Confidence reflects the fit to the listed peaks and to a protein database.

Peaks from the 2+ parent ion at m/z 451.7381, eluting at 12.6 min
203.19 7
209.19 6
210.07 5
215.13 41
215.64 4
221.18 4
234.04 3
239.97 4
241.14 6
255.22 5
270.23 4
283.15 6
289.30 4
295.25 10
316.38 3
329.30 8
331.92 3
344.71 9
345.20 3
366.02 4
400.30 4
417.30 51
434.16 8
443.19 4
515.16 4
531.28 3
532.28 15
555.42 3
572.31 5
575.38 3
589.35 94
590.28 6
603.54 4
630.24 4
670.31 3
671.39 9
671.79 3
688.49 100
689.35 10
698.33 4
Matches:
* DVVGDKNR - confident
Modifications: none
Intensity explained: 76%
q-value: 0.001
From protein: Superkiller complex protein 3 (SKIC3, Q6PGP7)
Position in protein: 505-512
Organism: Homo sapiens
Observed mass: 901.462 Da
Residues the ladder does not order: D1-V2, N7-R8
Peak assignments: 215.13 [b2]; 289.30 [y2]; 295.25 [y5²⁺]; 344.71 [y6²⁺]; 400.30 [y3-NH3]; 417.30 [y3]; 532.28 [y4]; 572.31 [y5-NH3]; 589.35 [y5]; 590.28 [y5 13C]; 670.31 [y6-H2O]; 671.39 [y6-NH3]; 688.49 [y6]; 689.35 [y6 13C]

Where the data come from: The sample comes from Homo sapiens. Sample details: method: Orbitrap Fusion Lumos, label-free. Digestion protease: trypsin. Ions fragmented via HCD. Fragment m/z values are accurate only to about 0.5.